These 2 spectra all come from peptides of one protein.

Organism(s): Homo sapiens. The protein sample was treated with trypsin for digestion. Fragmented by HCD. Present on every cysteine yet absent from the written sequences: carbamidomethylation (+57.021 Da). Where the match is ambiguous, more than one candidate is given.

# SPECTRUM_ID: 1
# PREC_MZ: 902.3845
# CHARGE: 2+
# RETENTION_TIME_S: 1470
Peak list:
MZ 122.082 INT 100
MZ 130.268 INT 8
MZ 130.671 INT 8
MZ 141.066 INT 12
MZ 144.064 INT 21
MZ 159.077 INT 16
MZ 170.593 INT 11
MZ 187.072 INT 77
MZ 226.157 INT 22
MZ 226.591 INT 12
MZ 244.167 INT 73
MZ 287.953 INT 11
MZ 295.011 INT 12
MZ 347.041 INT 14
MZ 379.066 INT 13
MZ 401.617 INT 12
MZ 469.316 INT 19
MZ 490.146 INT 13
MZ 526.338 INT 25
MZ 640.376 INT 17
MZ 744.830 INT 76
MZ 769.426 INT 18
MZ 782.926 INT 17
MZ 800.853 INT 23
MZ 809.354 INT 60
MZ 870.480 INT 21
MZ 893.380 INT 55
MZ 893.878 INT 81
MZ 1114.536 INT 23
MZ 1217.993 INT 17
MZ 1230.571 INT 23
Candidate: GEEGSDDDETENGPKPK - confident
Marked peaks: 159.077 is a2 | 187.072 is b2 | 226.157 is y2-H2O | 244.167 is y2 | 469.316 is y4 | 526.338 is y5 | 640.376 is y6 | 744.830 is y14(2+) | 769.426 is y7 | 809.354 is y15(2+) | 870.480 is y8 | 893.380 is parent-H2O(2+) | 893.878 is parent-NH3(2+) | 1114.536 is y10

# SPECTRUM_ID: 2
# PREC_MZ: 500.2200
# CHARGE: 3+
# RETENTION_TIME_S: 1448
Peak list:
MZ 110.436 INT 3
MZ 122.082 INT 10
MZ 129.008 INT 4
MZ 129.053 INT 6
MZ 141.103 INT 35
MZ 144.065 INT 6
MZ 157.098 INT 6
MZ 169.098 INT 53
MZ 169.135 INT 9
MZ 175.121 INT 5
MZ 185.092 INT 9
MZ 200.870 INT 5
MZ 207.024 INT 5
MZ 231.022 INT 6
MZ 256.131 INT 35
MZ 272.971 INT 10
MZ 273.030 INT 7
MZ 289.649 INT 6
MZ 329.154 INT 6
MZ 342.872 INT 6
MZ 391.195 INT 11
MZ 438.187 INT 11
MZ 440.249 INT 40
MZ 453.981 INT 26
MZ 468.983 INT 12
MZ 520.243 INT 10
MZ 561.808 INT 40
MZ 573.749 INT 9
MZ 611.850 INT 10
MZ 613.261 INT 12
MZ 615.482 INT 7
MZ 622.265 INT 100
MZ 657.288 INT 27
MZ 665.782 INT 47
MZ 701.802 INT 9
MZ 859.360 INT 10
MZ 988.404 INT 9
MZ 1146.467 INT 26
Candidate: PASPSAESDHESER - confident
Marked peaks: 141.103 is a2 | 157.098 is int SP-CO | 169.098 is b2 | 175.121 is y1 | 185.092 is int SP | 256.131 is b3 | 329.154 is y5(2+) | 391.195 is y3 | 520.243 is y4 | 573.749 is y10(2+) | 613.261 is y11-H2O(2+) | 622.265 is y11(2+) | 657.288 is y5 | 665.782 is y12(2+) | 859.360 is y7 | 988.404 is y8 | 1146.467 is y10

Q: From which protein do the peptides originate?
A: RNA polymerase-associated protein CTR9 homolog (CTR9, Q6PD62).

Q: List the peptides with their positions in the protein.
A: GEEGSDDDETENGPKPK (966-982), PASPSAESDHESER (1123-1136).

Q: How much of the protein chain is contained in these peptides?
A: Out of 1173 residues, 31; that is 3%.